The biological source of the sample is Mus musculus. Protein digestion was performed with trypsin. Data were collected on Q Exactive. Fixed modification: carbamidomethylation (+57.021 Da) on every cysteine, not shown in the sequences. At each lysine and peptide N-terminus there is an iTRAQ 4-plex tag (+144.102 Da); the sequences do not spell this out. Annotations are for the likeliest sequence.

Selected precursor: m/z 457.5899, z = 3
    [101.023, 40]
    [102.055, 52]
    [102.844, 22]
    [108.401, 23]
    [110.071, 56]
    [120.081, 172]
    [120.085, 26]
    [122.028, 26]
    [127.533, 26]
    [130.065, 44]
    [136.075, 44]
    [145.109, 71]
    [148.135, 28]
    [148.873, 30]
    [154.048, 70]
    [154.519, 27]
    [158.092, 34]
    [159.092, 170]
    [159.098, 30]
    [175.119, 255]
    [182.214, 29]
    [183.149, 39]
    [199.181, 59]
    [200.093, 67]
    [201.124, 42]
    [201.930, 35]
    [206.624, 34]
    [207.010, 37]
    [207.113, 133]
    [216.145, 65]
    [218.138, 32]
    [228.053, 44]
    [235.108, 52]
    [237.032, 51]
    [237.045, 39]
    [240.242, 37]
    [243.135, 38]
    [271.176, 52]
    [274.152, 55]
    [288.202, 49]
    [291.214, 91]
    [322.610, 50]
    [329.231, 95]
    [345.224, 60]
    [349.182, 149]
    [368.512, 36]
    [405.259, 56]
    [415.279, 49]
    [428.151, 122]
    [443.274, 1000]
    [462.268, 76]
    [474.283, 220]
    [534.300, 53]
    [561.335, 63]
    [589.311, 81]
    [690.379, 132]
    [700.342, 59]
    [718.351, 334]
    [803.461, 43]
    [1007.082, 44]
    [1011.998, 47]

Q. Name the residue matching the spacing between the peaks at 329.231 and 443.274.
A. The spacing of 114.043 matches asparagine (N), whose residue mass is 114.043.

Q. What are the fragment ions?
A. imm E = 102.055, tag ion = 145.109, y1-NH3 = 158.092, imm W = 159.092, y1 = 175.119, b1 = 216.145, int(LE) = 243.135, y2-NH3 = 271.176, y2 = 288.202, b2 = 329.231, a3 = 415.279, b3 = 443.274, y3 = 474.283, y4 = 589.311, y5-H2O = 700.342, y5 = 718.351

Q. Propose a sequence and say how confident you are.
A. ALNPLEDWLR - secure